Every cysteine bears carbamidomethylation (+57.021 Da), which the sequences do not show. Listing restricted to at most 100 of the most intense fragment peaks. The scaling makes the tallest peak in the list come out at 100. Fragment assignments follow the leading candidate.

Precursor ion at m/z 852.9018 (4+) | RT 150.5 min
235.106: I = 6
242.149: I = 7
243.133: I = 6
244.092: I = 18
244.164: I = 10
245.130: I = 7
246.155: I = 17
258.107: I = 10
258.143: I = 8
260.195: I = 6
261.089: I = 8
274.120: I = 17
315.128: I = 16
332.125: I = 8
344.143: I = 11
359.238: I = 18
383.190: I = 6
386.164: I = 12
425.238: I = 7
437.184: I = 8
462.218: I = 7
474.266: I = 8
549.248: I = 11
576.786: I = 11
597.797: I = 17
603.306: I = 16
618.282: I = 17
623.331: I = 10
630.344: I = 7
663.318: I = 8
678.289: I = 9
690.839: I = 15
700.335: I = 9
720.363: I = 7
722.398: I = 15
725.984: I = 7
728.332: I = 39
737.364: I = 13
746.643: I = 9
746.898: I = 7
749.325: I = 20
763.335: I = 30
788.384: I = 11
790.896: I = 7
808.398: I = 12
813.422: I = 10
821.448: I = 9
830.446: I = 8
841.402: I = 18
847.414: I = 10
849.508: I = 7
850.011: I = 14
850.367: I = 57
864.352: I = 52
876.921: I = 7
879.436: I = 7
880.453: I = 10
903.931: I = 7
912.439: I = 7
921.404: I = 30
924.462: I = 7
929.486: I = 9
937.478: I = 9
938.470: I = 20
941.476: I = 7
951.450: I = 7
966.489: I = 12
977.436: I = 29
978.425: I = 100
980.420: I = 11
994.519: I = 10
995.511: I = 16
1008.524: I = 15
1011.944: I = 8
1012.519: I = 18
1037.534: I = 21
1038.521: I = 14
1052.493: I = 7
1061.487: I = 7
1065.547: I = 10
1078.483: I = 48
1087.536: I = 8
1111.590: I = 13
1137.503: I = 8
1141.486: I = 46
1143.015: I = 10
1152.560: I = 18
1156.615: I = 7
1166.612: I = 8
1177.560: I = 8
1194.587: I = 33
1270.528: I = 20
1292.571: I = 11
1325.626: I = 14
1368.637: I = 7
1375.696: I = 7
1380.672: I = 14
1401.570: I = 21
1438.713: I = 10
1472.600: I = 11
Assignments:
mz,ion
246.155,y2 +AR
359.238,y3 +I
474.266,y4 +D
603.306,y5 +E
763.335,y6 +C
850.367,y7 +S
921.404,y8 +A
978.425,y9 +G
1141.486,y10 +Y
1270.528,y11 +E
1401.570,y12 +M
1472.600,y13 +A
245.130,b2 +ML
623.331,b6
722.398,b7 +V
1008.524,b11
1065.547,b12 +G
1194.587,b13 +E
597.797,b13 2+
1325.626,b14 +M
663.318,b14 2+
1438.713,b15 +I
841.402,b17 2+ +NE
876.921,b18 2+ +A
912.439,b19 2+ +A
903.931,b19-NH3 2+
242.149,int. LGA
244.092,int. NE
258.107,int. AGE
258.143,int. VGT
261.089,int. EM
315.128,int. NEA
332.125,int. AME
386.164,int. NEAA
Possible sequences:
1) MLGAHIVGTGAGEMINEAALAMEYGASCEDIAR (99%)
Error: +4.8 ppm; Bonds covered: 23 of 32; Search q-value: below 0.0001; From protein: Dihydrolipoyl dehydrogenase (DLD, A0A671UEK6); Position in protein: 449-481; Taxon: Sparus aurata; Stretches of unproven order: M1-L2, G3-I6, G8-A11, N16-E17, A32-R33

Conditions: The material is from Sparus aurata. Sample conditions: material: skin mucus; treatment: hypoxia. Proteins were digested with trypsin. For these measurements the instrument was Q Exactive.